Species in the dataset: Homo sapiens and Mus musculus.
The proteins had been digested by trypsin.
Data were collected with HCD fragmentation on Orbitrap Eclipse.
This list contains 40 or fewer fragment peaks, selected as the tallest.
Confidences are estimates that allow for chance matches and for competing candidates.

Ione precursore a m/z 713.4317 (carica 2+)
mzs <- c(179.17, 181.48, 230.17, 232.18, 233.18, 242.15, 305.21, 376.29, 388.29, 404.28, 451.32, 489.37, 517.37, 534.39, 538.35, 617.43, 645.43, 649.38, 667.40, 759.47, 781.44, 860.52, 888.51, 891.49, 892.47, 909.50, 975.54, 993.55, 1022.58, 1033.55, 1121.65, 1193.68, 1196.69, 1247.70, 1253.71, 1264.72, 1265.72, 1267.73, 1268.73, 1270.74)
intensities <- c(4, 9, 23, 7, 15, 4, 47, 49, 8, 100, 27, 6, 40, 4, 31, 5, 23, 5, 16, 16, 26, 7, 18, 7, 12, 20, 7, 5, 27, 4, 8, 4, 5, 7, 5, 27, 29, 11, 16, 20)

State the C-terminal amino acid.
K, lysine.

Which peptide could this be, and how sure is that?
* [TMTpro]-VIQNESK[TMTpro] (prob. 99%)

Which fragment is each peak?
y1+ at 451.32; y2+ at 538.35; y3+ at 667.40; y4+ at 781.44; y5+ at 909.50; y6+ at 1022.58; b1+ at 404.28; b2+ at 517.37; b3+ at 645.43; b4+ at 759.47; b5+ at 888.51; b6+ at 975.54; y3-H2O+ at 649.38; y5-H2O+ at 891.49; y5-NH3+ at 892.47; a1+ at 376.29; a2+ at 489.37; a3+ at 617.43; a5+ at 860.52; int. IQ at 242.15; whole tag at 305.21